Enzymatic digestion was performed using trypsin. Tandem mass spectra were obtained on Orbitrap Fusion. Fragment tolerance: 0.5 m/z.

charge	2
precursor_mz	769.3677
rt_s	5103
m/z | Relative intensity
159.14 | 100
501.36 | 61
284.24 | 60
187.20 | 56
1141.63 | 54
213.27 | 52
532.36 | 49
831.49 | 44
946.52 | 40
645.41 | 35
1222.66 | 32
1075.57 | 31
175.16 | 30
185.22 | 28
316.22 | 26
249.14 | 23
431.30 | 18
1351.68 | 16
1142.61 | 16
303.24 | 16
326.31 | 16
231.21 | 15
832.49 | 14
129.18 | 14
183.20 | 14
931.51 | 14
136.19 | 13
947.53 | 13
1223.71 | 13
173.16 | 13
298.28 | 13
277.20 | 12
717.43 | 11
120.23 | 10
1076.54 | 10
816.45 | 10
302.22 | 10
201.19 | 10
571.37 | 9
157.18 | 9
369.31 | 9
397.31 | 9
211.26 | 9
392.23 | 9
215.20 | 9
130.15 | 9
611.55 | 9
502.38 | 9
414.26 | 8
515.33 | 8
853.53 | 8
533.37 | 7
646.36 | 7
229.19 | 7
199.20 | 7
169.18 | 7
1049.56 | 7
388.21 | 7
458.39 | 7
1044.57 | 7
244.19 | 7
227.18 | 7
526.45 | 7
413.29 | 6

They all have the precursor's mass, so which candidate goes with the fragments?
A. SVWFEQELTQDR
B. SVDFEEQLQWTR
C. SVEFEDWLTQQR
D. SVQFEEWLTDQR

The answer is C.

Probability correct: 99%
Identified fragments: 187.20 [b2]; 532.36 [y4]; 831.49 [y6]; 946.52 [y7]; 645.41 [y5]; 1222.66 [y9]; 1075.57 [y8]; 175.16 [y1]; 316.22 [b3]; 431.30 [y3]; 1351.68 [y10]; 303.24 [y2]; 832.49 [y6+i]; 947.53 [y7+i]; 1223.71 [y9+i]; 298.28 [b3-H2O]; 120.23 [F immonium]; 1076.54 [y8+i]; 157.18 [y1-H2O]; 414.26 [y3-NH3]; 515.33 [y4-NH3]; 533.37 [y4+i]; 646.36 [y5+i]; 169.18 [b2-H2O]; 413.29 [y3-H2O]